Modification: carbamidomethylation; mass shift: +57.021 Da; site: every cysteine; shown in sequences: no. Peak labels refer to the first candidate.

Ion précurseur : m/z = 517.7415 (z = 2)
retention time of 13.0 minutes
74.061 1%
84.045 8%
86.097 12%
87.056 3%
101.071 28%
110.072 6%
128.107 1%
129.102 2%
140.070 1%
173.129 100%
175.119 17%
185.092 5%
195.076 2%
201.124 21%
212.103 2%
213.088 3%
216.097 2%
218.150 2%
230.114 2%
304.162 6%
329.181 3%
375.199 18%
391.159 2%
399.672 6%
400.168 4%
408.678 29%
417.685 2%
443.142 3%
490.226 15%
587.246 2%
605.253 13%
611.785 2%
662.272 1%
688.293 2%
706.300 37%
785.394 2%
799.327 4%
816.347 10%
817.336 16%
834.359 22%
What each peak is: y1 = 175.119, y2 = 304.162, y3 = 375.199, y4 = 490.226, y5 = 605.253, y6 = 706.300, y7 = 834.359, y7^2 = 417.685, b2 = 201.124, b3 = 329.181, y5-H2O = 587.246, y6-H2O = 688.293, y7-H2O = 816.347, y7-NH3 = 817.336, y7-H2O^2 = 408.678, a2 = 173.129, int. QT-H2O = 212.103, int. QT = 230.114, T immonium = 74.061, E-H2O immonium = 84.045, L/I immonium = 86.097, Q immonium = 101.071
Proposed sequence: SLQTDDAER
How sure: 99%
Chemical formula: C40H67N13O19; Precursor error: +0.8 ppm; Bond coverage: 7 of 8; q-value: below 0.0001; Protein's organism: Frankia alni; Measured neutral mass: 1033.468 Da; Order not fixed by the main ion series: S1-L2

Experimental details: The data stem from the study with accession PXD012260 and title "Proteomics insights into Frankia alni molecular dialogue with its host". The sample was prepared from Frankia alni ACN14a. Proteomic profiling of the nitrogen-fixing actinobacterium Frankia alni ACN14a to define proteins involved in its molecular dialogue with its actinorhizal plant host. The sample: strain: ACN14a. Digestion enzyme: trypsin. The mass spectrometer was Q Exactive.